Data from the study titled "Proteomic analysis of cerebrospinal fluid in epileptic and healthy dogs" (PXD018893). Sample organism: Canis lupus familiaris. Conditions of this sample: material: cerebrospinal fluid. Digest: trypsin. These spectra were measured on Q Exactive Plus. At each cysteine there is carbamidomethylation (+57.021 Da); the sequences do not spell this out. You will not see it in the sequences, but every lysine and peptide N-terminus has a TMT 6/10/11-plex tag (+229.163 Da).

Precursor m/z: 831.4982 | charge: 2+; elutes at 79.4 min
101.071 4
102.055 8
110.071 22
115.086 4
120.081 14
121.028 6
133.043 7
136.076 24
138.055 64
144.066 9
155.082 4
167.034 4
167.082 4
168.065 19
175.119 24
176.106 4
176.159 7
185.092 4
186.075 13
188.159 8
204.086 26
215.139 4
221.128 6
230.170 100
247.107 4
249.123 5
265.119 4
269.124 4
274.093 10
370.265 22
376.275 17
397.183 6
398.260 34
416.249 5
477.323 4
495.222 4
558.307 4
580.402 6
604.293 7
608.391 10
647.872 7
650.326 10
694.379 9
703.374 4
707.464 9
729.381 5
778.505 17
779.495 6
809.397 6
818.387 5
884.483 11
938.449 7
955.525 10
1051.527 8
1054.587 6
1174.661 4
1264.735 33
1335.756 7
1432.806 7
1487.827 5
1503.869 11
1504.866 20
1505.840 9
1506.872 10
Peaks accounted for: 175.119 -> y1, 884.483 -> y8, 955.525 -> y9, 1054.587 -> y10, 1264.735 -> y12, 1335.756 -> y13, 398.260 -> b2, 608.391 -> b4, 707.464 -> b5, 778.505 -> b6, 1174.661 -> b10, 370.265 -> a2, 580.402 -> a4, 269.124 -> internal PGN, 397.183 -> internal PGNQ, 101.071 -> Q immonium, 230.170 -> whole tag
Assignment: PAPLVAPGNQVTLR (secure)
Elemental formula: C72[13C]4H129N20[15N]O20
Calculated monoisotopic mass: 1660.9827 Da
Precursor mass error: -0.5 ppm
Share of listed intensity explained: 40%
Species: Canis lupus
Residues the ladder does not order: P3-L4, P7-Q10, V11-L13